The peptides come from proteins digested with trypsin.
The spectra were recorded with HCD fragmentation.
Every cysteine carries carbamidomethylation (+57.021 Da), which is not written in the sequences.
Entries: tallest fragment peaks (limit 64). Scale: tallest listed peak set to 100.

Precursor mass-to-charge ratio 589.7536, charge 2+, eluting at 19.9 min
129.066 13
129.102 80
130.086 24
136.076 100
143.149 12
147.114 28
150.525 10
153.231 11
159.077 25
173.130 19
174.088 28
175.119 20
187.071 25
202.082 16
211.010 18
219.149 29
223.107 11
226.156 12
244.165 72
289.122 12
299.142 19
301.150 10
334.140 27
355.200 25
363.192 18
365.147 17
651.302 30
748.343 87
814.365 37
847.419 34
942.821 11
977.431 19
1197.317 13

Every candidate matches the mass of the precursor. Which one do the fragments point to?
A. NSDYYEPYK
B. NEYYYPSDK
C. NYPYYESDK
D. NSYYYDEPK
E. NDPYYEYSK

(D)

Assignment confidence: firm, 99%
Peak labels: imm(Y) = 136.076, y1-18 = 129.102, y2 = 244.165, y6 = 814.365, y5 = 651.302, y1 = 147.114, a2 = 174.088, y3-18 = 355.200, y1-17 = 130.086, y7 = 977.431, b3 = 365.147, b2 = 202.082, y2-18 = 226.156